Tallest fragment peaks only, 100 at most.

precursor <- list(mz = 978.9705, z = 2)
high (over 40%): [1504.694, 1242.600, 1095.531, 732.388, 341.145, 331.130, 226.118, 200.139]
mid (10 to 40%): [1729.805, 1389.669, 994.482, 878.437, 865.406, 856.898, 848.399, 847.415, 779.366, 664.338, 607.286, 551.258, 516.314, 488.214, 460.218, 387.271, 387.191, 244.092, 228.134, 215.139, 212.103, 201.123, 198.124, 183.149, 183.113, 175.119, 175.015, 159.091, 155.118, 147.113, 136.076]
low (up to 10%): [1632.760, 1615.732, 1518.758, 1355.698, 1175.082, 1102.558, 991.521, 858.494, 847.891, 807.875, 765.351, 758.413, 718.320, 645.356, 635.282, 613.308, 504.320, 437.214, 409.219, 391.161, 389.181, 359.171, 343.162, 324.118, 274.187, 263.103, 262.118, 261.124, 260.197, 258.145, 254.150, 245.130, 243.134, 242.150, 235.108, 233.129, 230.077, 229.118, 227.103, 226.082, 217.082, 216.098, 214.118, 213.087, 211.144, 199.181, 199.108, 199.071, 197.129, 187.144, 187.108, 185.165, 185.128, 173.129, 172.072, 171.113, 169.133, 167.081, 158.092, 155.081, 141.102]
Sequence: NIPQDFFTFDSEEIVR
Confidence: 0.99
Other possibilities: nothing close
Modifications: none; Chemical formula: C89H129N21O29; Calculated monoisotopic mass: 1955.9265 Da; Precursor mass error: -0.0 ppm; Matched intensity: 49%; Order not shown by the fragments: N1-I2
Annotated peaks: 158.092 [y1-NH3], 175.119 [y1], 200.139 [a2], 228.134 [b2], 274.187 [y2], 341.145 [int PQD], 387.271 [y3], 391.161 [int QDF], 488.214 [int PQDF], 516.314 [y4], 635.282 [int PQDFF], 645.356 [y5], 732.388 [y6], 807.875 [y13-H2O 2+], 847.415 [y7], 856.898 [y14-NH3 2+], 865.406 [y14 2+], 994.482 [y8], 1095.531 [y9], 1242.600 [y10], 1389.669 [y11], 1504.694 [y12], 1615.732 [y13-NH3], 1632.760 [y13], 1729.805 [y14]

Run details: Proteins were digested with trypsin. Precursors were fragmented using HCD; instrument: Q Exactive.